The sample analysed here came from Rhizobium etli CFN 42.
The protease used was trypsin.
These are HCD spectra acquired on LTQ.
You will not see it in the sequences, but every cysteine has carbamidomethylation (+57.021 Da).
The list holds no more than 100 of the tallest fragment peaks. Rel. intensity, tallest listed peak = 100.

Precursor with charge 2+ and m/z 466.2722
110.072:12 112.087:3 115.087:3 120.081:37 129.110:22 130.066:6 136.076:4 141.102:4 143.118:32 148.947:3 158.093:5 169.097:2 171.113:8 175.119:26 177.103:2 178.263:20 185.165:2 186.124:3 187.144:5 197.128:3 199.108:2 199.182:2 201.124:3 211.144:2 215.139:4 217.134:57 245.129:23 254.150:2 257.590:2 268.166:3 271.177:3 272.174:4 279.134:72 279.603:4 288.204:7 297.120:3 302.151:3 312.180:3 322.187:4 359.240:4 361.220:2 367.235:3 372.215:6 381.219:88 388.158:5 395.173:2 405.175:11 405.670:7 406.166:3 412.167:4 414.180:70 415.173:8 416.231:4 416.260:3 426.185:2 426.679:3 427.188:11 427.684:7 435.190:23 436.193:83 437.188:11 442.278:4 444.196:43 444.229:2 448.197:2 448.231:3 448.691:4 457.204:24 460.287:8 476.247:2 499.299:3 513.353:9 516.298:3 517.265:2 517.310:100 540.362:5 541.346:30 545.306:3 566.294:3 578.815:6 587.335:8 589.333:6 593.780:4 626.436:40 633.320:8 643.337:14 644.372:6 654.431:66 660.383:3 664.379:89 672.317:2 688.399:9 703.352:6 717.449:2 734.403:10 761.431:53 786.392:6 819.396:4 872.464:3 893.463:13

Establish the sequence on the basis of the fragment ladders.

The precursor ion (m/z 466.2722, charge 2+) has a neutral mass of 930.530 Da.

For the y series, read from the C-terminus and start from water plus a proton (19.018):
y1 175.119: +156.101 = R
y2 288.204: +113.085 = L/I
y3 359.240: +71.036 = A
y4 460.287: +101.047 = T
y5 517.310: +57.023 = G
y6 664.379: +147.069 = F
y7 761.431: +97.052 = P
Gap between the last y ion and the whole peptide (MH+): 170.11 = possibly A + V, or G + L/I

b ladder, read from the N-terminal end, beginning with a proton (1.007):
b2 171.113: +170.106 = possibly A + V, or G + L/I
b3 268.166: +97.053 = P

These singly charged ions give only part of the sequence: [gap 170.106]PFGTALR. Read L as L or I.

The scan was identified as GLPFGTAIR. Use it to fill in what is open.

GL accounts for the 170.106 gap (calc. 170.106).
Calculated mass 930.529 Da; observed 930.530 Da.

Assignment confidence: very strong
Fragment matches: {"y5": 517.31, "y6": 664.38, "y7++": 381.22, "y7": 761.43, "imm(F)": 120.08, "a2": 143.12, "y1": 175.12, "b2": 171.11, "y4": 460.29, "y2": 288.20, "y7-H2O++": 372.22, "y1-NH3": 158.09, "y3": 359.24, "y4-H2O": 442.28, "y5-H2O": 499.30, "y2-NH3": 271.18, "imm(R-NH3)": 112.09, "PFG internal": 302.15, "b3": 268.17}